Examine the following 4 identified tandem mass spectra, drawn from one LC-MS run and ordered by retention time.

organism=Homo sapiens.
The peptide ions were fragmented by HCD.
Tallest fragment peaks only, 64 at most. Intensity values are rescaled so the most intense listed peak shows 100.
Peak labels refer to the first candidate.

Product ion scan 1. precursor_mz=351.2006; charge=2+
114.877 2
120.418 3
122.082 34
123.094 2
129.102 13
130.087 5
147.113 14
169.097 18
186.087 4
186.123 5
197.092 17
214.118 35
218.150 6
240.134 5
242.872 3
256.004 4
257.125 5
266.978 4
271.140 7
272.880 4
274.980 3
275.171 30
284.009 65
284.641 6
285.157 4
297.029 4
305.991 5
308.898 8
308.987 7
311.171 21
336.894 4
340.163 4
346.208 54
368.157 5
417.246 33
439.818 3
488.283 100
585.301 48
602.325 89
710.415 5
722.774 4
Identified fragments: 147.113 is y1, 218.150 is y2, 275.171 is y3, 346.208 is y4, 417.246 is y5, 488.283 is y6, 602.325 is y7, 214.118 is b2, 285.157 is b3, 129.102 is y1-H2O, 130.087 is y1-NH3, 585.301 is y7-NH3, 197.092 is b2-NH3, 186.123 is a2, 186.087 is internal NA, 257.125 is internal NAA, 271.140 is internal AAAG
Best candidate: VNAAAGAK
Estimated confidence: very strong
Cleavages seen: 7 of 7

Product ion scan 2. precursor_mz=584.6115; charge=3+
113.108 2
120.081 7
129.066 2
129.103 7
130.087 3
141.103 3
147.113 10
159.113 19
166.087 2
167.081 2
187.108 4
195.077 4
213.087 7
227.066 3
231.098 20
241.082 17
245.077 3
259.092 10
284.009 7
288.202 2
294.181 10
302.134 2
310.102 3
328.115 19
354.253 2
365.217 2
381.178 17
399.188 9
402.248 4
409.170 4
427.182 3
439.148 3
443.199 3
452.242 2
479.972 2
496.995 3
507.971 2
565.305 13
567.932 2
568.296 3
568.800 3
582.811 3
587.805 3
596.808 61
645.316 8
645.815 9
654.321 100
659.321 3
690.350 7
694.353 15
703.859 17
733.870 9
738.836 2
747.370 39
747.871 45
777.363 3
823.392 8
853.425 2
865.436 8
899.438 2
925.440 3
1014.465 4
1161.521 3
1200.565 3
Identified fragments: 147.113 is y1, 294.181 is y2, 365.217 is y3, 865.436 is y9, 568.296 is y11²⁺, 596.808 is y12²⁺, 654.321 is y13²⁺, 703.859 is y14²⁺, 747.370 is y15²⁺, 259.092 is b2, 129.103 is y1-H2O, 130.087 is y1-NH3, 587.805 is y12-H2O²⁺, 645.316 is y13-H2O²⁺, 645.815 is y13-NH3²⁺, 241.082 is b2-H2O, 328.115 is b3-H2O, 427.182 is b4-H2O, 231.098 is a2, 159.113 is internal SV-CO, 187.108 is internal SV, 302.134 is internal SVD, 443.199 is internal DGNR, 120.081 is imm(F), 568.800 is y11²⁺ 13C, 747.871 is y15²⁺ 13C
Best candidate: EESVDGNRPSSAASAFK
Estimated confidence: very strong
Cleavages seen: 9 of 16

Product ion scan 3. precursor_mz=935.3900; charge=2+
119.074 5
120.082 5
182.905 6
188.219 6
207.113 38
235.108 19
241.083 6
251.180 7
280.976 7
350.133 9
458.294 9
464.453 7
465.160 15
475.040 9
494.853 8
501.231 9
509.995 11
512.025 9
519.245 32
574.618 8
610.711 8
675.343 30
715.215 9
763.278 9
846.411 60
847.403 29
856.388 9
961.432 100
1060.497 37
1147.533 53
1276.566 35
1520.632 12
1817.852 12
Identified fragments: 519.245 is y6, 675.343 is y7, 846.411 is y9, 961.432 is y10, 1060.497 is y11, 1147.533 is y12, 1276.566 is y13, 1520.632 is y15, 235.108 is b2, 350.133 is b3, 465.160 is b4, 501.231 is y6-H2O, 207.113 is a2, 120.082 is imm(F)
Best candidate: SFDDEESVDGNRPSSAAS
Estimated confidence: very strong
Cleavages seen: 10 of 17

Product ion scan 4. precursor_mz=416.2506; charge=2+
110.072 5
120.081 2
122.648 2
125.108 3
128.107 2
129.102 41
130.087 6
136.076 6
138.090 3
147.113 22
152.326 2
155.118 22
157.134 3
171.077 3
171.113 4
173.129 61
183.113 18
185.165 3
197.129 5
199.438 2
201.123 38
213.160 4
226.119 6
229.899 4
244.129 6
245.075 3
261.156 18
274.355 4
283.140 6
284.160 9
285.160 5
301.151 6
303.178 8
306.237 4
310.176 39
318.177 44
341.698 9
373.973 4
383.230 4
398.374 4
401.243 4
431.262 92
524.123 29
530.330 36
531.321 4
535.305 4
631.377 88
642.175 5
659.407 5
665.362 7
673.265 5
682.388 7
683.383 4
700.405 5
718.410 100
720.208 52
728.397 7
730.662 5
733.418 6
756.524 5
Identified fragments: 147.113 is y1, 261.156 is y2, 318.177 is y3, 431.262 is y4, 530.330 is y5, 631.377 is y6, 718.410 is y7, 201.123 is b2, 401.243 is b4, 129.102 is y1-H2O, 130.087 is y1-NH3, 244.129 is y2-NH3, 301.151 is y3-NH3, 700.405 is y7-H2O, 183.113 is b2-H2O, 284.160 is b3-H2O, 383.230 is b4-H2O, 173.129 is a2, 171.113 is internal LG, 185.165 is internal VL-CO, 213.160 is internal VL
Best candidate: LSTVLGNK
Estimated confidence: very strong
Cleavages seen: 7 of 7